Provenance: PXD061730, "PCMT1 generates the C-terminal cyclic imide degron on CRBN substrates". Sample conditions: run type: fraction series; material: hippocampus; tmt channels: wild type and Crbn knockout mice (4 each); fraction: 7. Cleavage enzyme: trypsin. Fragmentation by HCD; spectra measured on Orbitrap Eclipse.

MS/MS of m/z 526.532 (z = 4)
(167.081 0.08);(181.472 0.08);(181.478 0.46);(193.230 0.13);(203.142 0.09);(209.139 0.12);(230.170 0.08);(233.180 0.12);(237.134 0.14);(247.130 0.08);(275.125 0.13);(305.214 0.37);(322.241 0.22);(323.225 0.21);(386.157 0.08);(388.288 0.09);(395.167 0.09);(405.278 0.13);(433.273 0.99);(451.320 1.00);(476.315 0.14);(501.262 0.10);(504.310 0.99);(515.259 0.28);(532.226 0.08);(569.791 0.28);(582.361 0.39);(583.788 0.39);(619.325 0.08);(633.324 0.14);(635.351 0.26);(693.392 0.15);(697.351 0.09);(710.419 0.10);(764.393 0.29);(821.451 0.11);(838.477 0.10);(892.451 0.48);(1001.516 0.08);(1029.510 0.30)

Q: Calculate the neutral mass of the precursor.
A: The m/z less the proton mass (1.00728), all multiplied by 4, is 2102.099 Da.

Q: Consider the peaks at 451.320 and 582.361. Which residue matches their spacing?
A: Measured gap 131.041 versus residue mass 131.040: a match to methionine (M).

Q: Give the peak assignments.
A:
451.320 y1
582.361 y2
710.419 y3
838.477 y4
433.273 b1
504.310 b2
635.351 b3
764.393 b4
892.451 b5
1029.510 b6
515.259 b6++
583.788 b7++
633.324 b8++
697.351 b9++
693.392 y3-NH3
821.451 y4-NH3
405.278 a1
476.315 a2
1001.516 a6
209.139 int HV-CO
237.134 int HV
247.130 int HH-CO
275.125 int HH
395.167 int EQH
532.226 int EQHH
305.214 cleaved tag

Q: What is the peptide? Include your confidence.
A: (tmtpro)-QAMEQHHVQQMK(tmtpro) [confident]

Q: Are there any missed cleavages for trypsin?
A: None present.

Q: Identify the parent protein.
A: Myosin phosphatase Rho-interacting protein (Mprip, Q5SWZ5, Mus musculus), residues 1828 to 1839.

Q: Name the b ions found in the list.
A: b1, b2, b3, b4, b5, b6, b7, b8 and b9.

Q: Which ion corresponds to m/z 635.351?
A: The ion b3 accounts for m/z 635.351: the first 3 residues (QAM), charge 1+.